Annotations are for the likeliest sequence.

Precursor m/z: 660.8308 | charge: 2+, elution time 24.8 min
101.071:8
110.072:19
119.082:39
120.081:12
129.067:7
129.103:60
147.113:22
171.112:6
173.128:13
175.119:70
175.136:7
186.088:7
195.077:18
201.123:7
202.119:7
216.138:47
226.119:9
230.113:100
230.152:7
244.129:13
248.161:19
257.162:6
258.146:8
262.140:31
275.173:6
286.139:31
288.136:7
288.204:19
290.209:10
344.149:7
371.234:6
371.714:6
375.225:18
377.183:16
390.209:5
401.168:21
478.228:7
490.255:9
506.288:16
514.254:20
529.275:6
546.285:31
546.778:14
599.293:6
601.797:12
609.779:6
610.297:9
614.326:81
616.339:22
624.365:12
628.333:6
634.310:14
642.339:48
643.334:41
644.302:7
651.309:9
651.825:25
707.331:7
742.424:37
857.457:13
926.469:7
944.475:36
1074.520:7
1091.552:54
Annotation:
175.119,y1 +R
614.326,y5
742.424,y6 +K
371.714,y6^2
857.457,y7 +D
944.475,y8 +S
1091.552,y9 +F
546.285,y9^2
610.297,y10^2 +Q
230.113,b2 +TQ
377.183,b3 +F
707.331,b6 +SDK
926.469,y8-H2O
1074.520,y9-NH3
601.797,y10-NH3^2
202.119,a2
651.825,p-H2O^2
244.129,internal-DK
478.228,internal-FSDK
101.071,Q immonium
120.081,F immonium
Top candidate: TQFSDKPVQDR, probability 99%
PTMs: none
Elemental formula: C56H89N17O20
Precursor error: +0.1 ppm
Bonds covered: 7 of 10
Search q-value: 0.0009
From protein: Chitinase domain-containing protein 1 (Chid1, Q922Q9)
Protein positions: 38-48
Species: Mus musculus

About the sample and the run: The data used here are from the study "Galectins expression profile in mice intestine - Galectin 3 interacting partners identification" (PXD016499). The sample originates from Mus musculus. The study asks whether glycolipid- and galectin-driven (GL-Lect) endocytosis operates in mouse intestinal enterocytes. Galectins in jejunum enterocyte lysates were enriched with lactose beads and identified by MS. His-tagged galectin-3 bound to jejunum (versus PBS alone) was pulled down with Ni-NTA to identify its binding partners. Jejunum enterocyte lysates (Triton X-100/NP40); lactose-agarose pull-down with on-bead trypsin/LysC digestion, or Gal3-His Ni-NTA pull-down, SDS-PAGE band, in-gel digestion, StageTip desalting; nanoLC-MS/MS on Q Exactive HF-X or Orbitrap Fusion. Recorded for this sample: strain: C57BL/6; material: jejunum enterocytes. The proteins underwent trypsin digestion. Fragmentation was done with HCD.